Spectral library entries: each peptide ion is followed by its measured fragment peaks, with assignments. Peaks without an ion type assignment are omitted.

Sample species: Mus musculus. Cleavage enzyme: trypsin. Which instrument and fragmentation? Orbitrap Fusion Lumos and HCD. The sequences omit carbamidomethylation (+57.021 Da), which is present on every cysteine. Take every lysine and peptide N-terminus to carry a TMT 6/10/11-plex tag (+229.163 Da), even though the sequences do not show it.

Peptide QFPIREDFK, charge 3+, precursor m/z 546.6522
mz=1116.62 int=88 = y7-NH3
mz=1098.58 int=85 = b7-NH3
mz=906.49 int=209 = y5-NH3
mz=767.41 int=344 = y4
mz=749.40 int=94 = y4-H2O
mz=715.43 int=167 = b4
mz=687.44 int=85 = a4
mz=638.37 int=261 = y3
mz=567.33 int=134 = y7++
mz=558.31 int=630 = b7++
mz=523.34 int=697 = y2
mz=505.30 int=999 = b2
mz=477.30 int=144 = a2
mz=436.27 int=85 = b5++
mz=376.28 int=539 = y1
mz=358.23 int=578 = b1
mz=330.23 int=149 = a1
mz=230.17 int=684 = tag ion
mz=120.08 int=231 = immonium F
How sure: almost certain, 99%

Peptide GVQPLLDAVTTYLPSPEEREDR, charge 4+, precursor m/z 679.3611
mz=1114.51 int=99 = y9
mz=1097.49 int=175 = y9-NH3
mz=1096.50 int=82 = y9-H2O
mz=1023.60 int=123 = b8
mz=952.57 int=162 = b7
mz=939.95 int=118 = y16++ iso1
mz=939.45 int=68 = y16++
mz=846.92 int=80 = y14++ iso1
mz=846.42 int=67 = y14++
mz=797.38 int=233 = y13++ iso1
mz=796.88 int=201 = y13++
mz=746.36 int=100 = y12++
mz=724.46 int=313 = b5
mz=695.83 int=95 = y11++
mz=614.30 int=87 = y10++
mz=557.76 int=197 = y9++
mz=514.32 int=999 = b3
mz=439.26 int=123 = internal PLLD
mz=386.26 int=141 = b2
mz=290.15 int=68 = y2
mz=175.12 int=123 = y1
mz=136.08 int=294 = immonium Y
How sure: almost certain, 99%

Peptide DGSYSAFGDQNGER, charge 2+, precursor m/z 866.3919
mz=1387.58 int=908 = y13
mz=1243.53 int=176 = y11
mz=1129.50 int=752 = b9
mz=1080.47 int=305 = y10
mz=1014.47 int=155 = b8
mz=993.44 int=223 = y9
mz=957.45 int=274 = b7
mz=929.45 int=136 = a7
mz=922.40 int=154 = y8
mz=857.39 int=152 = prec-H2O++
mz=810.38 int=597 = b6
mz=782.39 int=168 = a6
mz=775.33 int=177 = y7
mz=739.35 int=439 = b5
mz=721.34 int=169 = b5-H2O
mz=711.35 int=164 = a5
mz=652.31 int=274 = b4
mz=624.32 int=249 = a4
mz=603.28 int=999 = y5
mz=586.26 int=202 = y5-NH3
mz=585.27 int=174 = y5-H2O
mz=489.25 int=338 = b3
mz=461.26 int=116 = a3
mz=458.20 int=133 = y4-NH3
mz=345.20 int=363 = b1
mz=230.17 int=536 = tag ion
mz=175.12 int=357 = y1
mz=120.08 int=117 = immonium F
How sure: almost certain, 99%

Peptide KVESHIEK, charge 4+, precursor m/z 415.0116
mz=902.57 int=85 = b4
mz=874.58 int=60 = a4
mz=815.54 int=97 = b3
mz=618.40 int=233 = y3
mz=587.43 int=50 = b1
mz=520.32 int=197 = b5++
mz=511.31 int=53 = b5-H2O++
mz=505.32 int=999 = y2
mz=487.31 int=175 = y2-H2O
mz=451.79 int=517 = b4++
mz=442.78 int=143 = b4-H2O++
mz=408.27 int=716 = b3++
mz=376.28 int=611 = y1
mz=343.75 int=80 = b2++
mz=294.22 int=75 = b1++
mz=230.17 int=550 = tag ion
mz=225.10 int=48 = internal SH
mz=197.10 int=49 = internal SH-CO
How sure: almost certain, 99%

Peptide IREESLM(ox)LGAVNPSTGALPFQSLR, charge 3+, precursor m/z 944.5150
mz=1558.85 int=94 = b12
mz=1494.85 int=170 = b12-CH4SO
mz=1388.74 int=362 = y13 iso1
mz=1387.73 int=331 = y13
mz=1345.74 int=114 = b10
mz=1317.75 int=85 = a10
mz=1281.74 int=165 = b10-CH4SO
mz=1273.69 int=999 = y12
mz=1256.68 int=89 = b9-H2O
mz=1210.70 int=103 = b9-CH4SO
mz=1176.64 int=363 = y11
mz=1089.60 int=361 = y10
mz=1040.59 int=111 = b7-CH4SO
mz=988.56 int=336 = y9
mz=957.56 int=122 = b6
mz=940.53 int=97 = b6-NH3
mz=931.54 int=105 = y8
mz=929.56 int=95 = a6
mz=860.50 int=166 = y7
mz=779.93 int=118 = b12++
mz=747.41 int=724 = y6
mz=730.39 int=166 = y6-NH3
mz=722.91 int=96 = b11++
mz=673.37 int=448 = b10++
mz=637.85 int=587 = b9++
mz=609.34 int=105 = b8++
mz=552.80 int=302 = b7++
mz=373.19 int=130 = internal PFQ
mz=175.12 int=114 = y1
How sure: almost certain, 99%

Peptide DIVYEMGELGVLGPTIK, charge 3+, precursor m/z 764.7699
mz=1337.67 int=212 = b10 iso1
mz=1336.66 int=177 = b10
mz=1280.65 int=95 = b9 iso1
mz=1279.64 int=70 = b9
mz=1166.56 int=662 = b8
mz=1148.55 int=78 = b8-H2O
mz=1139.57 int=97 = a8 iso1
mz=1138.56 int=89 = a8
mz=1037.52 int=285 = b7
mz=1019.51 int=44 = b7-H2O
mz=1013.65 int=62 = y8
mz=980.50 int=341 = b6
mz=857.57 int=277 = y6
mz=849.46 int=999 = b5
mz=821.46 int=66 = a5
mz=744.48 int=859 = y5
mz=720.41 int=352 = b4
mz=687.46 int=617 = y4
mz=590.41 int=186 = y3
mz=557.35 int=480 = b3
mz=489.36 int=272 = y2
mz=458.28 int=189 = b2
mz=430.29 int=40 = a2
mz=376.28 int=506 = y1
mz=345.20 int=107 = b1
mz=344.23 int=66 = y4++
mz=318.11 int=101 = internal EMG
mz=293.11 int=39 = internal YE
mz=256.13 int=43 = internal GPT
mz=230.17 int=159 = tag ion
mz=189.07 int=39 = internal MG
mz=187.07 int=141 = internal GE
mz=171.11 int=51 = internal LG
mz=136.08 int=57 = immonium Y
How sure: almost certain, 99%